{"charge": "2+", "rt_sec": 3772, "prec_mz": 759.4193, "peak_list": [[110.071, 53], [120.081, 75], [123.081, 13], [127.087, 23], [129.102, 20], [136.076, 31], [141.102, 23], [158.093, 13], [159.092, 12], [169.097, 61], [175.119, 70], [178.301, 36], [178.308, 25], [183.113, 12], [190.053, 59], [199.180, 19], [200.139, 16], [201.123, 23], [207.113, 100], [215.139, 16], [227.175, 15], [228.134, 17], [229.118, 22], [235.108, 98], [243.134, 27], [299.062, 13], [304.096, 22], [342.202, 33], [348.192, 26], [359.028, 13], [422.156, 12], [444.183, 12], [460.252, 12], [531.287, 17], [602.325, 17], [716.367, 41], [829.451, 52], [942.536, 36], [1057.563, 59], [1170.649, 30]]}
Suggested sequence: SFLLDILNAAGLDR
Assignment confidence: near certain, 99%
Modified residues: none
Calculated monoisotopic mass: 1516.8249 Da
Mass error: -0.6 ppm
Bond coverage: 10 of 13
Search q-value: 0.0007
Protein match: RNA helicase (O3P69_019169, A0AAW0SWR5)
Organism: Scylla paramamosain
Precursor neutral mass: 1516.824 Da
Order not fixed by the main ion series: S1-F2, G11-D13
Fragment ions: 207.11 (a2), 235.11 (b2), 120.08 (imm. F), 175.12 (y1), 1057.56 (y10), 829.45 (y8), 716.37 (y7), 942.54 (y9), 342.20 (internal LLD), 1170.65 (y11), 348.19 (b3), 201.12 (internal LD-CO), 229.12 (internal LD), 199.18 (internal LL-CO), 602.33 (y6), 531.29 (y5), 228.13 (internal LN), 200.14 (internal LN-CO), 227.18 (internal LL), 158.09 (y1-NH3), 460.25 (y4)

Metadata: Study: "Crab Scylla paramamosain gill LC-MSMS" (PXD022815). Organism of origin: Scylla paramamosain. Gill proteins extracted with 8 M urea and sonication, cleaned up, separated by SDS-PAGE in five fractions, in-gel trypsin digestion, fractions pooled; C18 nanoLC with 194 min gradient on Orbitrap Fusion Lumos, DDA HCD; MaxQuant LFQ. The proteins had been digested by trypsin. Measured on Orbitrap Fusion Lumos (HCD).